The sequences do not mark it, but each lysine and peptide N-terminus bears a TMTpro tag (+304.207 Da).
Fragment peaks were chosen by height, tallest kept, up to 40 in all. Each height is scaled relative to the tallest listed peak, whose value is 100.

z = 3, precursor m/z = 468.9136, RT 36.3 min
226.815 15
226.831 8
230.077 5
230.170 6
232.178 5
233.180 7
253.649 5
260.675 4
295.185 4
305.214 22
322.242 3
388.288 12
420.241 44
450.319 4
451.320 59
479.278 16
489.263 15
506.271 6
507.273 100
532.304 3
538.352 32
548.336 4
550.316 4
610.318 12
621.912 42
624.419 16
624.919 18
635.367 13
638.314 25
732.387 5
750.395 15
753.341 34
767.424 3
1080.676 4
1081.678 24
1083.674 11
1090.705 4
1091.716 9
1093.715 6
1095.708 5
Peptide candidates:
1. DSMDNSK - 0.99
Theoretical neutral mass: 1403.7212 Da | Precursor neutral mass: 1403.719 Da | Order taken from the database: none
Identified fragments:
230.077: int DN
260.675: y2-H2O^2+
305.214: whole tag
420.241: b1
451.320: y1
479.278: a2
489.263: b2-H2O
507.273: b2
538.352: y2
610.318: a3
635.367: y3-NH3
638.314: b3
750.395: y4-NH3
753.341: b4
767.424: y4

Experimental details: Enzymatic digestion was performed using trypsin. MS instrument: Orbitrap Fusion Lumos.